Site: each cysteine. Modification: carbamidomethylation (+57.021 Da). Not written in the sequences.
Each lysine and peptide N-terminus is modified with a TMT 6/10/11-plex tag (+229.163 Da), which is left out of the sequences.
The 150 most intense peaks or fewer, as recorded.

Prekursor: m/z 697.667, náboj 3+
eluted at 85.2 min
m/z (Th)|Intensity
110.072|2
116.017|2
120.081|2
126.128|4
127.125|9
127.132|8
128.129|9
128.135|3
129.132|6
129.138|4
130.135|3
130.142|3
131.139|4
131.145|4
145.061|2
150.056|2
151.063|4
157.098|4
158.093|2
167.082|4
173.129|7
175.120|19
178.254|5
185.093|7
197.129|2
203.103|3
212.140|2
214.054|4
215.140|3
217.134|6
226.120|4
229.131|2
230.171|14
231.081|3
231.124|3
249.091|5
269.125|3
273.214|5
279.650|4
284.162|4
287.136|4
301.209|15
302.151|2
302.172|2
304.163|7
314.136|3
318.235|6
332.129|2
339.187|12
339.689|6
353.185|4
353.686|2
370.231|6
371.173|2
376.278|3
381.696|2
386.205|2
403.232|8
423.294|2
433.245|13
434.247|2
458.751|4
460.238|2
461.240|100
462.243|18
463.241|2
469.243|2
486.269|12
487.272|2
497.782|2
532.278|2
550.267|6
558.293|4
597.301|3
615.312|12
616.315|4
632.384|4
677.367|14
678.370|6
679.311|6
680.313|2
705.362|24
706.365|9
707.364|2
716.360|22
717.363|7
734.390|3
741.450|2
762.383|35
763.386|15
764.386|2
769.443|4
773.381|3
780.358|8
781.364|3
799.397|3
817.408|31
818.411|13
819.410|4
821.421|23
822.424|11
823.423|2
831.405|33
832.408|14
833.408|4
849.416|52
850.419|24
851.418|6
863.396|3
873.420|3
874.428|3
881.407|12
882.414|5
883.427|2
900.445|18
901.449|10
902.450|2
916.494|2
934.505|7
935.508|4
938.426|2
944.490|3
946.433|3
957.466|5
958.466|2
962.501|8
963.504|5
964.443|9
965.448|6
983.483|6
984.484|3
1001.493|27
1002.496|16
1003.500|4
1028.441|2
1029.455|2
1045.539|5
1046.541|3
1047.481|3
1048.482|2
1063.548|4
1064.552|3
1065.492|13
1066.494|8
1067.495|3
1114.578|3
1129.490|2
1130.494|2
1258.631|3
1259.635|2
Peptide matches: {"ACPFGSITM[Oxidation]TTEM[Oxidation]VER": "99%"}
Calculated mass: 2089.9685 Da | Share of listed intensity explained: 75% | Bond coverage: 15 of 15 | Protein: 4Fe-4S ferredoxin iron-sulfur binding domain protein (Dhaf_3791, B8FRP7) | Order not shown by the fragments: none
Annotation: 175.12: y1, 304.16: y2, 403.23: y3, 550.27: y4, 679.31: y5, 780.36: y6, 881.41: y7, 1028.44: y8, 1129.49: y9, 301.21: b1, 461.24: b2, 558.29: b3, 705.36: b4, 762.38: b5, 849.42: b6, 962.50: b7, 1063.55: b8, 158.09: y1-NH3, 287.14: y2-NH3, 386.21: y3-NH3, 486.27: y4-CH4SO, 615.31: y5-CH4SO, 716.36: y6-CH4SO, 817.41: y7-CH4SO, 863.40: y7-H2O, 964.44: y8-CH4SO, 1065.49: y9-CH4SO, 831.41: b6-H2O, 944.49: b7-H2O, 1045.54: b8-H2O, 273.21: a1, 433.25: a2, 677.37: a4, 734.39: a5, 821.42: a6, 934.51: a7, 145.06: int. GS, 185.09: int. TT-H2O, 197.13: int. IT-H2O, 203.10: int. TT, 215.14: int. IT, 231.08: int. TM[Oxidation]-H2O, 249.09: int. TM[Oxidation], 284.16: int. SIT-H2O, 302.15: int. PFG, 302.17: int. SIT, 120.08: imm(F), 230.17: whole tag, 126.13: reporter, 127.13: reporter, 127.13: reporter, 128.13: reporter, 128.14: reporter, 129.13: reporter, 129.14: reporter, 130.14: reporter, 130.14: reporter, 131.14: reporter, 131.15: reporter, 434.25: a2 isotope, 462.24: b2 isotope, 487.27: y4-CH4SO isotope, 616.32: y5-CH4SO isotope, 678.37: a4 isotope, 680.31: y5 isotope, 706.37: b4 isotope, 707.36: b4 2nd isotope, 717.36: y6-CH4SO isotope, 763.39: b5 isotope, 764.39: b5 2nd isotope, 781.36: y6 isotope, 818.41: y7-CH4SO isotope, 819.41: y7-CH4SO 2nd isotope, 822.42: a6 isotope, 823.42: a6 2nd isotope, 832.41: b6-H2O isotope, 833.41: b6-H2O 2nd isotope, 850.42: b6 isotope, 851.42: b6 2nd isotope, 882.41: y7 isotope, 935.51: a7 isotope, 963.50: b7 isotope, 965.45: y8-CH4SO isotope, 1046.54: b8-H2O isotope, 1064.55: b8 isotope, 1066.49: y9-CH4SO isotope, 1067.50: y9-CH4SO 2nd isotope, 1130.49: y9 isotope

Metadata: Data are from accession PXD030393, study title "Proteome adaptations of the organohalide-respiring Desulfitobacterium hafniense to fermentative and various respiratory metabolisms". Species: Desulfitobacterium hafniense DCB-2. Recorded for this sample: strain: DCB-2; material: cells; extract: OFF-Gel peptide fraction; fraction: 02. Proteolysis: trypsin. The spectra come from Orbitrap Fusion Lumos, and fragmentation was by HCD.